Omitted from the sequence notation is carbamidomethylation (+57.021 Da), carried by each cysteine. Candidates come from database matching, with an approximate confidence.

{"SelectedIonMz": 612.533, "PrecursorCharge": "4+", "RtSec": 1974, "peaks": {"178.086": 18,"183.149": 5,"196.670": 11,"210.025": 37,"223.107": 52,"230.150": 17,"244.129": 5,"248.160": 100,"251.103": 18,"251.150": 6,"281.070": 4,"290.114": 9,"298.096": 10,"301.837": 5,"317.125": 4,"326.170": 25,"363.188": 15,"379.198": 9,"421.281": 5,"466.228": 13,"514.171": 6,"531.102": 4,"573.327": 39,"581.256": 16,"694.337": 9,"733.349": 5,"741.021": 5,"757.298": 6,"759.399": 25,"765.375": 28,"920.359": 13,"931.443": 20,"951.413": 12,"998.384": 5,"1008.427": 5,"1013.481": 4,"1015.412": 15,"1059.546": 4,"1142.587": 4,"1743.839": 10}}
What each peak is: 248.16 [y2], 363.19 [y3], 573.33 [y5], 759.40 [y6], 931.44 [y8], 466.23 [y8 2+], 1059.55 [y9], 1743.84 [y15], 251.10 [b2], 920.36 [b8], 230.15 [y2-H2O], 1142.59 [y10-CH4SO], 290.11 [b3-H2O], 1015.41 [b9-H2O], 223.11 [a2], 244.13 [int SGV], 251.15 [int LH], 298.10 [int CH], 317.13 [int GVC], 326.17 [int PLD], 514.17 [int CHTD]
Leading candidate: YSGVCHTDLHAM[Oxidation]KGDWPLDTK 90%
Chemical formula: C106H159N29O34S2; Monoisotopic mass: 2446.1046 Da; Share of listed intensity explained: 68%; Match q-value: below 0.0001; Species: Sordaria macrospora; Precursor neutral mass: 2446.103 Da; Residues whose order the peaks leave open: Y1-S2, G3-H6, T7-D8, L9-M12, G14-D15, P17-L18, T20-K21

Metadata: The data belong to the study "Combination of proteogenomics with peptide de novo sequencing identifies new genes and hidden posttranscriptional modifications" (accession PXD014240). The sample analysed here came from Sordaria macrospora. The protease used was trypsin.